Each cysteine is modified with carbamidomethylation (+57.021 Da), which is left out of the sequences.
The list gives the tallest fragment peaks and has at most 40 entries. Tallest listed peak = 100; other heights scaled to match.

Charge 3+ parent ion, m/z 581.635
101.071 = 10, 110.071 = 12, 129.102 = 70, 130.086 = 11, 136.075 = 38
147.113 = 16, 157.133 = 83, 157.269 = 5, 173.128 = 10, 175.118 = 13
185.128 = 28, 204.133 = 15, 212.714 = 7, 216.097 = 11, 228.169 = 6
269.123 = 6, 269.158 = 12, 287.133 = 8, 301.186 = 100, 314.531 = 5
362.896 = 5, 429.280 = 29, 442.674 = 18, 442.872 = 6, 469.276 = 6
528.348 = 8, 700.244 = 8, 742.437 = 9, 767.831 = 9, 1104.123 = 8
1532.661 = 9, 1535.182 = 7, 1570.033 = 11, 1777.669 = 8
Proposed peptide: LAGGTVDGNTDDVVKPGK
Reliability: 90%
Modified residues: none
Calculated monoisotopic mass: 1741.8846 Da
Explained intensity: 65%
Bond coverage: 7 of 17
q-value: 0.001
Source protein: Bacterial repeat domain-containing protein (HMPREF9195_02329, A0AA87TDV9)
Assignments: 147.113 y1, 204.133 y2, 301.186 y3, 429.280 y4, 528.348 y5, 742.437 y7, 185.128 b2, 129.102 y1-18, 130.086 y1-17, 157.133 a2, 216.097 int. NT, 228.169 int. VK, 287.133 int. AGGT

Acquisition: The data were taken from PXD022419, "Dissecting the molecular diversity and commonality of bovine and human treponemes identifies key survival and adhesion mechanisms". The sample: material: cell pellet. The digestion used trypsin. Acquisition was done on Q Exactive.